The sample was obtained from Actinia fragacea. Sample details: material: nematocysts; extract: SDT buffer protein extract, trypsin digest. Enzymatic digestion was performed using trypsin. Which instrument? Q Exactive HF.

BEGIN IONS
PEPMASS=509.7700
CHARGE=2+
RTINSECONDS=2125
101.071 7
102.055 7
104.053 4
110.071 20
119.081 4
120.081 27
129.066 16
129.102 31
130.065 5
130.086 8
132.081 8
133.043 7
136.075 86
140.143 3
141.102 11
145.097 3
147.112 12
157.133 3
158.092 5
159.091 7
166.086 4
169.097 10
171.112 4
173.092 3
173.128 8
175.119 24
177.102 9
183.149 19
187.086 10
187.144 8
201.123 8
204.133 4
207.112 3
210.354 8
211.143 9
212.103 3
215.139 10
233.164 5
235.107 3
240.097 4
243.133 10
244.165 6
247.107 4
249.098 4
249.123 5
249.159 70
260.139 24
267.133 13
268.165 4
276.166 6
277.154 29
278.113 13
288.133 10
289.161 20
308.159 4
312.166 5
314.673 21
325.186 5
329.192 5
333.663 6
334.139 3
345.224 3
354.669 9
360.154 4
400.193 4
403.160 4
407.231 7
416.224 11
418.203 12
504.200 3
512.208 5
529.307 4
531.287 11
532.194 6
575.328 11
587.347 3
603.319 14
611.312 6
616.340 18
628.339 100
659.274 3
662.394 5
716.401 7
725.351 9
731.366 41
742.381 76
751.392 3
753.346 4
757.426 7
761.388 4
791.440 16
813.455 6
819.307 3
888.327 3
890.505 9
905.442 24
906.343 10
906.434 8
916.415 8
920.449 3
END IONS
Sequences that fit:
1) IYNPIENR (99%)
Chemical formula: C45H71N13O14
Share of listed intensity explained: 48%
Cleavages seen: 7 of 7
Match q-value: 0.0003
Fragment ions: y(5) = 628.34; immonium Y = 136.08; y(6) = 742.38; a(2) = 249.16; b(2) = 277.15; y(1) = 175.12; y(7) = 905.44; y(5)(2+) = 314.67; y(2) = 289.16; internal PI-CO = 183.15; internal YN = 278.11; y(3) = 418.20; y(4) = 531.29; internal IE-CO = 215.14; internal IE = 243.13; y(6)-NH3 = 725.35; internal PI = 211.14; immonium E = 102.06; y(5)-NH3 = 611.31; y(1)-NH3 = 158.09; internal NPI = 325.19; y(3)-H2O = 400.19; internal NP = 212.10
Apparently also in the isolation window: TWDSLSPGR [z=2] - b(2) = 288.13; y(3) = 329.19; b(3) = 403.16; y(4) = 416.22; y(5) = 529.31; y(6) = 616.34; y(7) = 731.37